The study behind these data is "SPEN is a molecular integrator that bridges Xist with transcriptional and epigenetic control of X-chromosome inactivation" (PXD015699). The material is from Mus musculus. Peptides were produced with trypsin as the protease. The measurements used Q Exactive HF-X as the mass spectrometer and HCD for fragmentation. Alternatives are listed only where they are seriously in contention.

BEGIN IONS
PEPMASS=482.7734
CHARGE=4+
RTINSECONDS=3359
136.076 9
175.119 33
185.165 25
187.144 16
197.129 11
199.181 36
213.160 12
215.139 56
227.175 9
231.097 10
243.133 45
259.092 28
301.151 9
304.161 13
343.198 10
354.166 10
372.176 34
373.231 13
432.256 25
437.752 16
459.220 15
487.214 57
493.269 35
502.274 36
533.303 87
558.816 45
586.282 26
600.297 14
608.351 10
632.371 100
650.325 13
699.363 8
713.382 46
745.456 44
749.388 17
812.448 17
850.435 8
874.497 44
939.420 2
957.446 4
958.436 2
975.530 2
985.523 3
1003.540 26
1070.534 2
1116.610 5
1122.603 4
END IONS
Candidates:
  LIKGDGEVLEEIVTKER (near certain, 99%)
Modified residues: none
Theoretical neutral mass: 1927.0626 Da
Bond coverage: 11 of 16
Source protein: ADP-ribosylation factor-like protein 6-interacting protein 4 (Arl6ip4, Q9JM93)
Order not fixed by the main ion series: K3-E7
Fragment annotation: y1 (175.12), internal-VL-CO (185.17), a2 (199.18), internal-VL (213.16), internal-LE-CO (215.14), b2 (227.18), internal-EE-CO (231.10), internal-LE (243.13), internal-EE (259.09), internal-KGD (301.15), y2 (304.16), internal-LEE-H2O (354.17), internal-LEE (372.18), y6++ (373.23), y3 (432.26), y7++ (437.75), y8-H2O++ (493.27), y8++ (502.27), y4 (533.30), y9++ (558.82), y10++ (608.35), y5 (632.37), b7 (713.38), y6 (745.46), b8 (812.45), y7 (874.50), y8-H2O (985.52), y8 (1003.54)